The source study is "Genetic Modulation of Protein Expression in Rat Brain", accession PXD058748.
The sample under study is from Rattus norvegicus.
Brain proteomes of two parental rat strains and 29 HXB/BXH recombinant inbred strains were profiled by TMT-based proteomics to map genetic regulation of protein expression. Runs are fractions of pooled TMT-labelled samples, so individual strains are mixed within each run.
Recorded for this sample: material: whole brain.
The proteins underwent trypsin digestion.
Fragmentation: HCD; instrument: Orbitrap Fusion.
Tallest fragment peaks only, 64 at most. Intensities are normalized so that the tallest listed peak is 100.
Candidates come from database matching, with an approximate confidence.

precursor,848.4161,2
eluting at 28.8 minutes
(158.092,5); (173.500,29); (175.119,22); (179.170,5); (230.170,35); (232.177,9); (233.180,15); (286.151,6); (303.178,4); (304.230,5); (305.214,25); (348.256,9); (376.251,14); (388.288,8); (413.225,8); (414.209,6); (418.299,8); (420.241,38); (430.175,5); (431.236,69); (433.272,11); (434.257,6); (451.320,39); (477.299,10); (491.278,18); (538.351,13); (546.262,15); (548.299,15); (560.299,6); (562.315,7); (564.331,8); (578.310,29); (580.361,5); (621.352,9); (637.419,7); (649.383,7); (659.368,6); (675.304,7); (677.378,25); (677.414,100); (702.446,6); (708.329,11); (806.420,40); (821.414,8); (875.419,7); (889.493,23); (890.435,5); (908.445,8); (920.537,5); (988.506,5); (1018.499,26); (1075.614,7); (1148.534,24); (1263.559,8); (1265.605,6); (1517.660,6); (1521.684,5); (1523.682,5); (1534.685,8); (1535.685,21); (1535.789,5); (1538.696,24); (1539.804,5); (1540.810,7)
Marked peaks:
m/z 431.236: y3+
m/z 305.214: intact tag
m/z 1148.534: y9+
m/z 175.119: y1+
m/z 546.262: y4+
m/z 548.299: b2+
m/z 433.272: b1+
m/z 708.329: b3+
m/z 1263.559: y10+
m/z 413.225: y3-H2O+
m/z 908.445: b5+
m/z 821.414: b4+
m/z 875.419: y7+
m/z 675.304: y5+
m/z 1265.605: b8+
m/z 286.151: y2-NH3+
m/z 414.209: y3-NH3+
m/z 988.506: y8+
m/z 890.435: b5-H2O+
m/z 158.092: y1-NH3+
m/z 303.178: y2+
Peptide candidates:
#1 (tmtpro)-QDC(cam)ISLEDQQR (0.99)
Chemical formula: C62[13C]7H115N19[15N]2O26S
Monoisotopic mass: 1694.8218 Da
Mass error: -2.5 ppm
Bonds covered: 10 of 10
Protein: E3 ubiquitin-protein ligase (Dtx3l, D3Z8X6)
Location: 356-366
Measured neutral mass: 1694.818 Da